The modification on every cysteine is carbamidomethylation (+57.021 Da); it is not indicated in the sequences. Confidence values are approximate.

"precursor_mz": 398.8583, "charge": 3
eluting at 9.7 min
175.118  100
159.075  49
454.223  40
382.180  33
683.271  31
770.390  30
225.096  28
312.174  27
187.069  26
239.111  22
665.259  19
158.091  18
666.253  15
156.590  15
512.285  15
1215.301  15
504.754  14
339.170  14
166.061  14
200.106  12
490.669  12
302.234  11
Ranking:
1. DATHGNSLSHR (0.99)
Modified residues: none
Theoretical neutral mass: 1193.5537 Da
Mass error: -0.6 ppm
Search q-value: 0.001
Measured neutral mass: 1193.553 Da
Stretches of unproven order: D1-A2, G5-S7
Peak annotations: 156.590 y2 2+, 158.091 y1-NH3, 159.075 a2, 175.118 y1, 187.069 b2, 200.106 y3 2+, 225.096 SH internal, 239.111 TH internal, 312.174 y2, 382.180 y3-NH3, 454.223 y8 2+, 504.754 y9 2+, 512.285 y4, 665.259 b7-H2O, 666.253 b7-NH3, 683.271 b7, 770.390 y7

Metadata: Digestion protease: trypsin. Fragmentation by HCD; spectra measured on Orbitrap Exploris 480.